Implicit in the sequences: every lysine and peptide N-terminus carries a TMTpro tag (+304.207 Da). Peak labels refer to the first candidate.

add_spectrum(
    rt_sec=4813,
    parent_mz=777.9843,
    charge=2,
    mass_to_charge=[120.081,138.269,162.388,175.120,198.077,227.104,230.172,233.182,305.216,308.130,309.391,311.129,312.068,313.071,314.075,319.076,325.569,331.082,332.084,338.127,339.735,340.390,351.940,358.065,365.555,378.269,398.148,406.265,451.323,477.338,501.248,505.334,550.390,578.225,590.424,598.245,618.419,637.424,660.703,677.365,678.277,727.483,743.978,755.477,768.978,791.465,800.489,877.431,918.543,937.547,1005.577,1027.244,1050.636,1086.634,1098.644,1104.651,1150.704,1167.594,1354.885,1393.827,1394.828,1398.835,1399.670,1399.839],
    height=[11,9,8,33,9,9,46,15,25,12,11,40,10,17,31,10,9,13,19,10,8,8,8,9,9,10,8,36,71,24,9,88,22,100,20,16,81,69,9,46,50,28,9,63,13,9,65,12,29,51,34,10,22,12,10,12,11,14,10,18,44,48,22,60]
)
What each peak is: 451.32: y1+ +K, 550.39: y2+ +V, 637.42: y3+ +S, 800.49: y4+ +Y, 937.55: y5+ +H, 1050.64: y6+ +I, 406.27: b1+ +T, 505.33: b2+ +V, 618.42: b3+ +I, 755.48: b4+ +H, 918.54: b5+ +Y, 1005.58: b6+ +S, 1104.65: b7+ +V, 1086.63: b7-H2O+, 378.27: a1+, 477.34: a2+, 590.42: a3+, 727.48: a4+, 768.98: parent-H2O++, 501.25: internal IHYS, 305.22: cleaved tag
Top candidate: TVIHYSVK (almost certain, 99%)
Elemental formula: C60[13C]14H121N13[15N]4O18; Residues whose order the peaks leave open: none

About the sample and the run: The sample is from Mus musculus. Sample conditions: run type: fraction series; material: hippocampus; fraction: 12. The proteins were cleaved with trypsin. How were the spectra acquired? On Orbitrap Exploris 480, using HCD.